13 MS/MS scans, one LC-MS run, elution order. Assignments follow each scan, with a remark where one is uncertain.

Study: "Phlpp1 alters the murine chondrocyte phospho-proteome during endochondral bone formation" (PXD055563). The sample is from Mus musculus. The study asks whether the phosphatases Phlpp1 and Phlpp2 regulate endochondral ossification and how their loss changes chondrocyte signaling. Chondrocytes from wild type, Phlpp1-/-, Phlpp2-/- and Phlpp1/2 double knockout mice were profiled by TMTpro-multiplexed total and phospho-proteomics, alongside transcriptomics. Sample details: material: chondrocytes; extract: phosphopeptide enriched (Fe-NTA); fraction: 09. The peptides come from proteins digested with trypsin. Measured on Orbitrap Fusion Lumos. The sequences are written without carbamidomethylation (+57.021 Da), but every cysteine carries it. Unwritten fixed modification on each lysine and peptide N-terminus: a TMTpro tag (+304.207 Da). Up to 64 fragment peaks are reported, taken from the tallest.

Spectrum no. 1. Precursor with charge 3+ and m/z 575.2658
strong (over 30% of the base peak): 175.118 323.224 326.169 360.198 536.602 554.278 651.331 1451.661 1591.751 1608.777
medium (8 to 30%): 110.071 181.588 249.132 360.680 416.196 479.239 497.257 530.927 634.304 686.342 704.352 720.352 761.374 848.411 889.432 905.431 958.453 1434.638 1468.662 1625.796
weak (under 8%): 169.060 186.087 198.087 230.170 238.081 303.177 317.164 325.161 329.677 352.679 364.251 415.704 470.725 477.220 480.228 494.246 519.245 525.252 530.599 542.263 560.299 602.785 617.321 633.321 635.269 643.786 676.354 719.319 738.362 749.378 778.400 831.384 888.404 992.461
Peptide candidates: {"QGSGSGQS(ph)PGHGQR": "99%"}
Identified fragments:
110.071 imm H
175.118 y1
186.087 int. GQ
249.132 y4^2
303.177 y2
326.169 y6^2
360.198 y3
360.680 y7-H3PO4^2
477.220 int. PGHGQ
480.228 y4-NH3
497.257 y4
525.252 y11-H3PO4^2
554.278 y5
560.299 b3-NH3
617.321 b4-NH3
634.304 y6-NH3
651.331 y6
704.352 b5-NH3
720.352 y7-H3PO4
761.374 b6-NH3
778.400 b6
848.411 y8-H3PO4
889.432 b7-NH3
905.431 y9-H3PO4
992.461 y10-H3PO4

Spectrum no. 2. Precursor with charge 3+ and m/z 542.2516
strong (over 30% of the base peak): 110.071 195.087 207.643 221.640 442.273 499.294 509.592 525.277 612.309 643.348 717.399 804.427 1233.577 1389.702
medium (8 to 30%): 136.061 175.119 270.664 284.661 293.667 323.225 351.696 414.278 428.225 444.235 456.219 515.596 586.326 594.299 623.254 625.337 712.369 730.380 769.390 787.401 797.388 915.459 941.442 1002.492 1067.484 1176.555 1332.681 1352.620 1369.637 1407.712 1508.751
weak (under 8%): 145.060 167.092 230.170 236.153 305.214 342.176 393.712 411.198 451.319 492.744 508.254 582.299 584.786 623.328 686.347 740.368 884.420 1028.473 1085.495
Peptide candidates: {"HGSGSGQSPS(ph)PSR": "95%"}
Identified fragments:
110.071 imm H
145.060 int. GS
175.119 y1
221.640 b1^2
284.661 b3-H2O^2
293.667 b3^2
305.214 tag ion
342.176 y3-NH3
414.278 a1
428.225 y4-H3PO4
442.273 b1
492.744 b8-H2O^2
499.294 b2
509.592 p-H3PO4^3
525.277 y5-H3PO4
584.786 b10-H3PO4^2
586.326 b3
612.309 y6-H3PO4
623.254 y5
625.337 b4-H2O
643.348 b4
712.369 b5-H2O
730.380 b5
740.368 y7-H3PO4
769.390 b6-H2O
787.401 b6
797.388 y8-H3PO4
884.420 y9-H3PO4
915.459 b7
941.442 y10-H3PO4
1002.492 b8
1028.473 y11-H3PO4
1085.495 y12-H3PO4

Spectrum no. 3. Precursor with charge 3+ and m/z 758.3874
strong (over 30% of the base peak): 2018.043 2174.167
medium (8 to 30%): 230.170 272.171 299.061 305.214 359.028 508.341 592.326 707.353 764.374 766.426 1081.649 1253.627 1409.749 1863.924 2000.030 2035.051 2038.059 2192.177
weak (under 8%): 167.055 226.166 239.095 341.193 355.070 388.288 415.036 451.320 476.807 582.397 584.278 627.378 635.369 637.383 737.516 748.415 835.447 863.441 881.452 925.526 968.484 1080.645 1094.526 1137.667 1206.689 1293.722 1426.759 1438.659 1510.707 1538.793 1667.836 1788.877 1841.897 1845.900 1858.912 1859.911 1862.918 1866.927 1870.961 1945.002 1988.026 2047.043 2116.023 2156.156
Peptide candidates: {"KGSAEGS(ph)SDEEGK": "90%", "KGSAEGSS(ph)DEEGK": "5%"}
Positional isomers that this scan does not fully resolve.
Identified fragments, taking the likeliest candidate:
226.166 y1^2
305.214 tag ion
451.320 y1
476.807 b4^2
508.341 y2
637.383 y3
737.516 b1
748.415 y4-H2O
766.426 y4
863.441 y5-H2O
881.452 y5
968.484 y6
1081.649 b5
1094.526 y8-H3PO4
1409.749 b9-H3PO4
1438.659 y12-H3PO4
1538.793 b10-H3PO4
1667.836 b11-H3PO4

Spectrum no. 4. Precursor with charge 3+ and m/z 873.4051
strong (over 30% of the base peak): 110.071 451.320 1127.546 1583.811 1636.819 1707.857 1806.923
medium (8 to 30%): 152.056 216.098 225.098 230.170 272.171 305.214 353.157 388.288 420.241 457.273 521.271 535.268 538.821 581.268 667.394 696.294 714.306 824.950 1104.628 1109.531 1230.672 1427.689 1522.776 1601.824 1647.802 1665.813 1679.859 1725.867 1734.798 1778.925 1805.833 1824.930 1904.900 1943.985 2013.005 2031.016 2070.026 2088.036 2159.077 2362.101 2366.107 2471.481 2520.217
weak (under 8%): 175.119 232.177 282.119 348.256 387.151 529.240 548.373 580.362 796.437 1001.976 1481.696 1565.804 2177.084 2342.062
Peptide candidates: {"DDKHGS(ph)YENAVHSGALDD": "99%"}
Identified fragments:
110.071 imm H
216.098 int. SGA
225.098 int. HS
282.119 int. HSG
305.214 tag ion
353.157 int. HSGA
420.241 b1
535.268 b2
696.294 y7-H2O
714.306 y7
1104.628 b4
1230.672 b6-H3PO4
1522.776 b8-H3PO4
1636.819 b9-H3PO4
1707.857 b10-H3PO4
1734.798 b9
1805.833 b10
1806.923 b11-H3PO4
1904.900 b11
1943.985 b12-H3PO4
2031.016 b13-H3PO4
2088.036 b14-H3PO4
2159.077 b15-H3PO4

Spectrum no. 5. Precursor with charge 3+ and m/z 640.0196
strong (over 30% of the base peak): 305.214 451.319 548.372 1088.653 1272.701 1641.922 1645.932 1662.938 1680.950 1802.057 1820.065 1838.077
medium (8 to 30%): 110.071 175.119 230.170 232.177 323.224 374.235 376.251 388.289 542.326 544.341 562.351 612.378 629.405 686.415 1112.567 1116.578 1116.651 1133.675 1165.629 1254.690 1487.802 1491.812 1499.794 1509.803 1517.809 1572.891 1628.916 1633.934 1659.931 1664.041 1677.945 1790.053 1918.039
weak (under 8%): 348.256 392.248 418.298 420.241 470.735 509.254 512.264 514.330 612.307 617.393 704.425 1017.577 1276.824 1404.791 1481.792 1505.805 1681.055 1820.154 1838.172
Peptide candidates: {"APRPFGSVSS(ph)PK": "95%", "APRPFGSVS(ph)SPK": "5%"}
Positional isomers that this scan does not fully resolve.
Identified fragments, taking the likeliest candidate:
305.214 tag ion
348.256 a1
376.251 b1
451.319 y1
548.372 y2
612.378 b3-NH3
617.393 y3-H3PO4
629.405 b3
704.425 y4-H3PO4
1017.577 b7
1088.653 a8
1116.651 b8
1272.701 b10-H3PO4
1918.039 p

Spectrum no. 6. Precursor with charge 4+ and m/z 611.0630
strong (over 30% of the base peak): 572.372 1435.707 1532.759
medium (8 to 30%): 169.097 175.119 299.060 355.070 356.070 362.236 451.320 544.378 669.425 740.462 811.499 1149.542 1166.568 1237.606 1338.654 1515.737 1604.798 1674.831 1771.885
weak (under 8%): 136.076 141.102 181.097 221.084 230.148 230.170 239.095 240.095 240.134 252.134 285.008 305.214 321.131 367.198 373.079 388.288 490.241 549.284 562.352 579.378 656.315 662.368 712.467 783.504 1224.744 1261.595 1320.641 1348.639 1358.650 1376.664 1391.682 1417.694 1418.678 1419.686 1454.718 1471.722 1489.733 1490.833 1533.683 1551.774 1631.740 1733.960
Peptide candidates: {"GPLPAAPPTAPERQPS(ph)WER": "99%"}
Identified fragments:
141.102 int. PA-CO
169.097 int. PA
175.119 y1
240.134 int. PAA
305.214 tag ion
362.236 b1
367.198 int. APPT
490.241 y3
544.378 a3
572.372 b3
656.315 y5-H3PO4
669.425 b4
712.467 a5
740.462 b5
783.504 a6
811.499 b6
1166.568 y9-H3PO4
1237.606 y10-H3PO4
1338.654 y11-H3PO4
1435.707 y12-H3PO4
1532.759 y13-H3PO4
1533.683 y12
1674.831 y15-H3PO4
1771.885 y16-H3PO4

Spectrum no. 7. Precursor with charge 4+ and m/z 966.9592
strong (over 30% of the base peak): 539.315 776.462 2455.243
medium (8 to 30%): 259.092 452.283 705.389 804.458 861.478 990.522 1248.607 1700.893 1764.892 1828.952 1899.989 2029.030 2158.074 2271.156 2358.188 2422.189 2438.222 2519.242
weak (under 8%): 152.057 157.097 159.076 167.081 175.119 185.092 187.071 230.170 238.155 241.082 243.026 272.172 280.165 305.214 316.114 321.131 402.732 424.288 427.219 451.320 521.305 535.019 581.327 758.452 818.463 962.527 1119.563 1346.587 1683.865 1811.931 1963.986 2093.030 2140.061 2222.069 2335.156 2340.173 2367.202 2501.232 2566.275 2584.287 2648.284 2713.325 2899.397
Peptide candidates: {"FSPS(ph)VGEEEPSLEEAQPQQQQQQPM(ox)NIRPR": "98%"}
Identified fragments:
175.119 y1
272.172 y2
305.214 tag ion
316.114 int. GEE
424.288 a1
427.219 int. EPSL
452.283 b1
521.305 b2-H2O
539.315 b2
705.389 b4-H3PO4
804.458 b5-H3PO4
861.478 b6-H3PO4
990.522 b7-H3PO4
1119.563 b8-H3PO4
1248.607 b9-H3PO4
1346.587 b9
1700.893 y14-CH4SO
1764.892 y14
1828.952 y15-CH4SO
1899.989 y16-CH4SO
1963.986 y16
2029.030 y17-CH4SO
2093.030 y17
2158.074 y18-CH4SO
2222.069 y18
2271.156 y19-CH4SO
2335.156 y19
2358.188 y20-CH4SO
2422.189 y20
2455.243 y21-CH4SO
2501.232 y21-H2O
2519.242 y21
2584.287 y22-CH4SO
2648.284 y22
2713.325 y23-CH4SO
2899.397 y25-CH4SO

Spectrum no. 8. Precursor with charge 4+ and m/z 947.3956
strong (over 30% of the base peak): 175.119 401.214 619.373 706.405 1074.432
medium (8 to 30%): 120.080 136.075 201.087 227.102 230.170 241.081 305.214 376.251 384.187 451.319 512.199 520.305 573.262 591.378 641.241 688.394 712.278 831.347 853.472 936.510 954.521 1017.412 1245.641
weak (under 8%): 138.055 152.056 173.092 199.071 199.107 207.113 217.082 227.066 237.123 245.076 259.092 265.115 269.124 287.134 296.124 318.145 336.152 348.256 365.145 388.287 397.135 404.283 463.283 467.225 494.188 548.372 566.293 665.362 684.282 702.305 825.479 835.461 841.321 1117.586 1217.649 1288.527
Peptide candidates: {"ASGVSFTYQPES(ph)SEEAEAEDDVGGEEEGDPER": "50%", "ASGVSFTYQPESS(ph)EEAEAEDDVGGEEEGDPER": "45%"}
Positional isomers that this scan does not fully resolve.
Identified fragments, taking the likeliest candidate:
120.080 imm F
136.075 imm Y
173.092 int. EA-CO
175.119 y1
199.071 int. SE-H2O
199.107 int. PE-CO
201.087 int. EA
217.082 int. SE
227.066 int. ED-H2O
227.102 int. PE
241.081 int. EE-H2O
245.076 int. ED
259.092 int. EE
287.134 y5^2
305.214 tag ion
348.256 a1
376.251 b1
384.187 y3-NH3
401.214 y3
463.283 b2
520.305 b3
573.262 y5
591.378 a4
619.373 b4
688.394 b5-H2O
702.305 y6
706.405 b5
825.479 a6
831.347 y7
835.461 b6-H2O
853.472 b6
936.510 b7-H2O
954.521 b7
1017.412 y9
1074.432 y10
1117.586 b8
1217.649 a9
1245.641 b9
1288.527 y12

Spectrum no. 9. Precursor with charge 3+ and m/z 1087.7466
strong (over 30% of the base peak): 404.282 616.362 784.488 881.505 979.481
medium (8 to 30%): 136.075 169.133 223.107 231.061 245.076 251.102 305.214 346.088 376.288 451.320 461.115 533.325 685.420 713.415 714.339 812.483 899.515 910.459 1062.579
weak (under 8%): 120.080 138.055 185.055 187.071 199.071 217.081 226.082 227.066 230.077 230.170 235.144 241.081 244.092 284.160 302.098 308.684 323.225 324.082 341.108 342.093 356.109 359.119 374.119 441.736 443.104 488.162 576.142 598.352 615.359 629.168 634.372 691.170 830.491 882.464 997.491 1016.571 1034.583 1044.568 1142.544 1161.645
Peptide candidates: {"VET(ph)PVSYVGEDDDDDDDFNENDEED": "90%"}
Identified fragments:
120.080 imm F
136.075 imm Y
187.071 int. GE
223.107 int. SY-CO
226.082 int. NE-H2O
230.077 int. ND
231.061 int. DD
244.092 int. NE
245.076 y2-H2O
251.102 int. SY
284.160 int. PVS
302.098 int. GED
305.214 tag ion
341.108 int. END-H2O
346.088 int. DDD
359.119 int. END
374.119 y3-H2O
376.288 a1
404.282 b1
461.115 int. DDDD
488.162 int. ENDE
533.325 b2
616.362 b3-H3PO4
713.415 b4-H3PO4
714.339 b3
812.483 b5-H3PO4
882.464 a5
899.515 b6-H3PO4
910.459 b5
979.481 b6-H2O
997.491 b6
1062.579 b7-H3PO4
1142.544 b7-H2O
1161.645 b8-H3PO4

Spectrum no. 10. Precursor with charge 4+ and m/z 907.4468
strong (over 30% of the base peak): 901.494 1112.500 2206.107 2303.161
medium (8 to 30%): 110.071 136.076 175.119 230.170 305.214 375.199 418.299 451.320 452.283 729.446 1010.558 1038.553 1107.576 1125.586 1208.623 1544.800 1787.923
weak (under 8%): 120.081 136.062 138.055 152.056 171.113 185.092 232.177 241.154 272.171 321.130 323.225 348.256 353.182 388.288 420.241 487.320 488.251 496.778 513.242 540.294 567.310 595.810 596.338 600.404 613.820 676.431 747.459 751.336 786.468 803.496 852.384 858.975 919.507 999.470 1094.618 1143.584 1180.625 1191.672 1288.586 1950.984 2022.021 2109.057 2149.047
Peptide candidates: {"LS(ph)LEGDHSTPPSAYGSVKPYTNFDAER": "99%"}
Identified fragments:
110.071 imm H
120.081 imm F
136.076 imm Y
175.119 y1
185.092 int. PS
305.214 tag ion
353.182 int. PPSA
375.199 y3
418.299 b1
487.320 b2-H3PO4
600.404 b3-H3PO4
613.820 b9-H3PO4^2
676.431 int. GSVK
729.446 b4-H3PO4
751.336 y6
786.468 b5-H3PO4
852.384 y7
901.494 b6-H3PO4
999.470 b6
1038.553 b7-H3PO4
1112.500 y9
1125.586 b8-H3PO4
1544.800 y10
1787.923 y13
1950.984 y14
2022.021 y15
2109.057 y16
2206.107 y17
2303.161 y18

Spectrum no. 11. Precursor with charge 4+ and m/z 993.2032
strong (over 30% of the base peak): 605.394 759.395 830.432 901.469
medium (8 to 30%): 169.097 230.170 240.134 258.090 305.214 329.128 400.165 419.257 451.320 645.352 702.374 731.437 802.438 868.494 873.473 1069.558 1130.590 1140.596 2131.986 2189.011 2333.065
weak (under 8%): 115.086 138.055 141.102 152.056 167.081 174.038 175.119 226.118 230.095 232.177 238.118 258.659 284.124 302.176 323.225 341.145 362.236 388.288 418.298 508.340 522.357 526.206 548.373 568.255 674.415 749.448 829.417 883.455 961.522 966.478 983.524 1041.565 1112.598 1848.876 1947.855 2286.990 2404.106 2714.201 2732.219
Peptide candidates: {"GGPEGGAAPAAPCAAGSGPADTEMEEVFDHGS(ph)PGK": "99%"}
Identified fragments:
141.102 int. AP-CO
169.097 int. AP
226.118 int. GPA
230.095 int. PC-CO
240.134 int. AAP
258.090 int. PC
284.124 int. GPE
305.214 tag ion
329.128 int. APC
341.145 int. GPEG
362.236 b1
400.165 int. FDH
419.257 b2
451.320 y1
508.340 y2
568.255 int. PAAPCA
605.394 y3
645.352 b4
674.415 y4-H3PO4
702.374 b5
731.437 y5-H3PO4
759.395 b6
802.438 a7
829.417 y5
830.432 b7
868.494 y6-H3PO4
873.473 a8
883.455 b8-H2O
901.469 b8
966.478 y6
983.524 y7-H3PO4
1041.565 a10
1069.558 b10
1112.598 a11
1130.590 y8-H3PO4
1140.596 b11
1848.876 y14-H3PO4
2131.986 y17-H3PO4
2189.011 y18-H3PO4
2286.990 y18
2333.065 y20-H3PO4
2404.106 y21-H3PO4
2732.219 y24-H3PO4

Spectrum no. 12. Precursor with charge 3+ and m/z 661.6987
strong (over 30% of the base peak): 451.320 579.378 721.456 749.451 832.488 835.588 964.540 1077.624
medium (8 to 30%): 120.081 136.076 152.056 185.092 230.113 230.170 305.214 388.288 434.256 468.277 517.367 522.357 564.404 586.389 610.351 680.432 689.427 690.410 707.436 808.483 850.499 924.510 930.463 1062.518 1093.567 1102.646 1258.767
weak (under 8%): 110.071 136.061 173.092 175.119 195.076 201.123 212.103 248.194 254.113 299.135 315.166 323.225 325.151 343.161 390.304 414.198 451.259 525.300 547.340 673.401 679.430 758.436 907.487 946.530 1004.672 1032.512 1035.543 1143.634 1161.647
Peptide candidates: {"LVS(ph)YTNLTQGAK": "98%"}
Identified fragments:
136.076 imm Y
212.103 int. TQ-H2O
230.113 int. TQ
305.214 tag ion
390.304 a1
451.320 y1
517.367 b2
522.357 y2
579.378 y3
586.389 b3-H3PO4
689.427 y4-H2O
690.410 y4-NH3
707.436 y4
749.451 b4-H3PO4
808.483 y5
850.499 b5-H3PO4
930.463 b5-H2O
964.540 b6-H3PO4
1062.518 b6
1077.624 b7-H3PO4

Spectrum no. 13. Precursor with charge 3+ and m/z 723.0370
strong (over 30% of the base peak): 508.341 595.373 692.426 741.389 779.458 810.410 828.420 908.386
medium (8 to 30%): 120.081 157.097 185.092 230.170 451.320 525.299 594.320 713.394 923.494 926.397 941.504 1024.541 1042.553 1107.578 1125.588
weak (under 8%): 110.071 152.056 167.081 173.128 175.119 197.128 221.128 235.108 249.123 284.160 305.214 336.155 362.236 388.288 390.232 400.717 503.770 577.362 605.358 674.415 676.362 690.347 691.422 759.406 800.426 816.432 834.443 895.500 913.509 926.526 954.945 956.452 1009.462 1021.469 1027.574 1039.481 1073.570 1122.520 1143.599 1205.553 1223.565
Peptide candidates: {"GYS(ph)FSLTTFSPSGK": "98%"}
Identified fragments:
120.081 imm F
157.097 int. SP-CO
167.081 int. SP-H2O
185.092 int. SP
221.128 int. TF-CO
235.108 int. FS
249.123 int. TF
305.214 tag ion
336.155 int. TFS
362.236 b1
390.232 y5^2
451.320 y1
508.341 y2
525.299 b2
577.362 y3-H2O
594.320 b3-H3PO4
595.373 y3
674.415 y4-H2O
692.426 y4
741.389 b4-H3PO4
779.458 y5
828.420 b5-H3PO4
908.386 b5-H2O
926.397 b5
926.526 y6
941.504 b6-H3PO4
1021.469 b6-H2O
1027.574 y7
1039.481 b6
1042.553 b7-H3PO4
1122.520 b7-H2O
1143.599 b8-H3PO4
1223.565 b8-H2O